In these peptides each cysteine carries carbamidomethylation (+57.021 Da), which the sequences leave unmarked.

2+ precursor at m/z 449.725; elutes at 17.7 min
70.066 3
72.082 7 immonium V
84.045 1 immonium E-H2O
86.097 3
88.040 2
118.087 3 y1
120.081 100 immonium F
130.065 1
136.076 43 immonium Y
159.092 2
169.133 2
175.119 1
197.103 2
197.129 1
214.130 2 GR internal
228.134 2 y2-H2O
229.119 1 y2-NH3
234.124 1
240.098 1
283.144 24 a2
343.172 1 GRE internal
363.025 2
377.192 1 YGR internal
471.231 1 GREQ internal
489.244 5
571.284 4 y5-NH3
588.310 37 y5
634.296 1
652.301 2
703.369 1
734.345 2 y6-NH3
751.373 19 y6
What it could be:
1) FYGREQV, 0.95
Monoisotopic mass: 897.4345 Da; Organism: Caulobacter vibrioides; Precursor neutral mass: 897.435 Da; Termini: one end was not made by the enzyme; Order taken from the database: G3-Q6

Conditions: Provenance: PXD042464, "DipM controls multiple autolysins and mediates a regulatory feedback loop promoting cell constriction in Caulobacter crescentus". In terms of species, the sample is from Caulobacter vibrioides. Sample conditions: strain: NA1000 derivative; material: cells; extract: anti-FLAG co-immunoprecipitation after formaldehyde crosslinking. The peptides result from digestion with trypsin. MS/MS on Q Exactive Plus, fragmentation by HCD.